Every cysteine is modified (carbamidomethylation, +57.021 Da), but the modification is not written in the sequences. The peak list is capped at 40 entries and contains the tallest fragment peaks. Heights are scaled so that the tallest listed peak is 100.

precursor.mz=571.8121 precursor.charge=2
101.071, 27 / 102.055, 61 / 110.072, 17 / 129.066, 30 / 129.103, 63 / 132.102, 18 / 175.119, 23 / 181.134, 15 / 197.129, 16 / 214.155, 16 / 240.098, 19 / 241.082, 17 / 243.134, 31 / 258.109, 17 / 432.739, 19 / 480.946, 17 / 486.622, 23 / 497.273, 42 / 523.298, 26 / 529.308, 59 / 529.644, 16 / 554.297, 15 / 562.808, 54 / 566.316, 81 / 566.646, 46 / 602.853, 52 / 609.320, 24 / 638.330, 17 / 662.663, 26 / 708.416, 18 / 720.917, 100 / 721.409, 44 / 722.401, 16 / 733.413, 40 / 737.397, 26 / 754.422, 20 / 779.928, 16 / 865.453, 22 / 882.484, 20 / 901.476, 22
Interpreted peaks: 132.102 [y1], 901.476 [y7], 754.422 [b6], 882.484 [b7], 243.134 [y2-H2O], 638.330 [b5-NH3], 737.397 [b6-NH3], 865.453 [b7-NH3], 432.739 [b7-H2O 2+], 101.071 [a1], 214.155 [a2], 562.808 [prec-H2O 2+], 102.055 [immonium E]
ID: QIERQVQEL
Confidence: confident, 99%
Elemental formula: C48H83N15O17
Theoretical neutral mass: 1141.6091 Da
Mass error: +0.4 ppm
Share of listed intensity explained: 29%
Bond coverage: 4 of 8
Observed mass: 1141.610 Da
Residues the ladder does not order: Q1-I2, E3-V6

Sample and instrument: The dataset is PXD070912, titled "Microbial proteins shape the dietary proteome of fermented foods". Sample conditions: material: tempeh; extract: SDS lysate, S-Trap tryptic peptides. Peptides were produced with trypsin as the protease. Acquisition details: instrument Orbitrap Exploris 480, fragmentation HCD.